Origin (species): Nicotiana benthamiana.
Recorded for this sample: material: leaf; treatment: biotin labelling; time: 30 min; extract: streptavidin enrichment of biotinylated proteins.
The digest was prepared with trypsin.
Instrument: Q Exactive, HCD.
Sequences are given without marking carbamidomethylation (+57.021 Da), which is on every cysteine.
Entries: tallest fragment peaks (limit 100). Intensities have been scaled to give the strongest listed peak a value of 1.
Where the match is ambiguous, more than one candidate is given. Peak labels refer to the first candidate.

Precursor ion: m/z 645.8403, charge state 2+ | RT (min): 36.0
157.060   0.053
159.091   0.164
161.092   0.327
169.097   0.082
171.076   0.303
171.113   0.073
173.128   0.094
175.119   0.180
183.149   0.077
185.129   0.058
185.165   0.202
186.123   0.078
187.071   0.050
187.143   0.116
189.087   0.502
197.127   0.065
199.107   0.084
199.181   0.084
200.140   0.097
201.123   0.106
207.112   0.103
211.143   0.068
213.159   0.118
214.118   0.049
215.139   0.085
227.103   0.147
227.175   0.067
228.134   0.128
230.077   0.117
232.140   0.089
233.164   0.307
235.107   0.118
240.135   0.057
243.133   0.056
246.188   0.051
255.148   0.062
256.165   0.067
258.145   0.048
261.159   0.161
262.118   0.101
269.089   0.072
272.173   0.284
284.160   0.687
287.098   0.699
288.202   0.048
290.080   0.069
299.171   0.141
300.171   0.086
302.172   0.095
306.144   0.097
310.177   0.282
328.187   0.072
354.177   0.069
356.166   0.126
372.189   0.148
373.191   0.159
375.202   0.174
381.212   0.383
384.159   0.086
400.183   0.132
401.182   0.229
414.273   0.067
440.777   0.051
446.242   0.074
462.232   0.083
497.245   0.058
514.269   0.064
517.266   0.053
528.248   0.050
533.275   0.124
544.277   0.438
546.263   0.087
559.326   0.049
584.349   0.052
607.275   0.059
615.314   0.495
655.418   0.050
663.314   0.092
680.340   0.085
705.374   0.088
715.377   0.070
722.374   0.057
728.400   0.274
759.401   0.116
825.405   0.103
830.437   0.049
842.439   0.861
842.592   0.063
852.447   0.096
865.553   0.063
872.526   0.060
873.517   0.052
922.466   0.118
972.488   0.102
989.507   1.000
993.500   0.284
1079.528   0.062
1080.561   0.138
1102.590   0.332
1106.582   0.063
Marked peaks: 310.177 -> y2 +YK | 381.212 -> y3 +A | 544.277 -> y4 +Y | 615.314 -> y5 +A | 728.400 -> y6 +L | 842.439 -> y7 +N | 989.507 -> y8 +F | 1102.590 -> y9 +L | 189.087 -> b2 +ST | 302.172 -> b3 +L | 825.405 -> y7-NH3 | 972.488 -> y8-NH3 | 171.076 -> b2-H2O | 284.160 -> b3-H2O | 546.263 -> b5-NH3 | 161.092 -> a2 | 185.129 -> internal LA | 187.143 -> internal TL-CO | 197.127 -> internal TL-H2O | 200.140 -> internal NL-CO | 207.112 -> internal AY-CO | 215.139 -> internal TL | 228.134 -> internal NL | 233.164 -> internal LF-CO | 235.107 -> internal AY | 261.159 -> internal LF | 262.118 -> internal FN | 299.171 -> internal NLA | 306.144 -> internal AYA | 375.202 -> internal LFN | 446.242 -> internal FNLA | 462.232 -> internal NLAY
Assignment: STLFNLAYAYK
Estimated confidence: almost certain, 99%
PTMs: none
Calculated mass: 1289.6656 Da
Precursor error: +0.4 ppm
Cleavages seen: 8 of 10
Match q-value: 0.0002
Precursor neutral mass: 1289.666 Da